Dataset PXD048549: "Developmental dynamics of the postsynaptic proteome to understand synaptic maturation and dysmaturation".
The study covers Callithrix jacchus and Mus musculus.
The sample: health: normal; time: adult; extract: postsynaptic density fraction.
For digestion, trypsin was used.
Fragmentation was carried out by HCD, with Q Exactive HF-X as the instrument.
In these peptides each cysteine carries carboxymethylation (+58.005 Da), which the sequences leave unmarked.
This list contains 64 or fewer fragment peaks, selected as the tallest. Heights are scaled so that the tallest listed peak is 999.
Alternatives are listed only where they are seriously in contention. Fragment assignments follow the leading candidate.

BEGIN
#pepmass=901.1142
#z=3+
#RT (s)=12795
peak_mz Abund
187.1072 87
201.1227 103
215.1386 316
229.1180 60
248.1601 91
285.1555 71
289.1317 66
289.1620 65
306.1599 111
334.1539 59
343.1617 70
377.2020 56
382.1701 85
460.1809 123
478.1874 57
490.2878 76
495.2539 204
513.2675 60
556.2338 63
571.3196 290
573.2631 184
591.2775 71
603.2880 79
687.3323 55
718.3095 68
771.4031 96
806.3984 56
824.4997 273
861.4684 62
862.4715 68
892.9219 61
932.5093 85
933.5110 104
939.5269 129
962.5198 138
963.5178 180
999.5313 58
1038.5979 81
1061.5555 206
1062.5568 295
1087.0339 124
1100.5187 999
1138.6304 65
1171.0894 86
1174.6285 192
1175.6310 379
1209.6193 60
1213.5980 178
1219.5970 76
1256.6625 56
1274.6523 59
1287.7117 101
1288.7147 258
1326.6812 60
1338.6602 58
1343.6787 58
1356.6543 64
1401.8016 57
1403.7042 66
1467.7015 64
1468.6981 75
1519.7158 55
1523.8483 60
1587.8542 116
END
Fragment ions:
187.1072 b2
289.1620 y2
343.1617 b4-H2O
687.3323 y6-H2O
806.3984 y7
1087.0339 y19++
1171.0894 y21++
1219.5970 y11
1338.6602 y12-H2O
1356.6543 y12
1519.7158 y13
Likeliest peptide: VSSSPAPAVSWLYHNAEVTTISDNR
Reliability: probable
PTMs: none
Elemental formula: C118H181N33O40
Calculated monoisotopic mass: 2700.3144 Da
Backbone bonds with an ion: 8 of 24
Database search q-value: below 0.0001
Species: Callithrix jacchus
Order not fixed by the main ion series: V1-S2, P5-A6, P7-L12, N15-V18, T19-D23, N24-R25
Apparently also in the isolation window: EVGNLLLENSQLLETK [z=2] - b2 229.1180, y2 248.1601, y3 377.2020, y4 490.2878, b5 513.2675, y8 932.5093, y9 1061.5555, y10 1174.6285, y11 1287.7117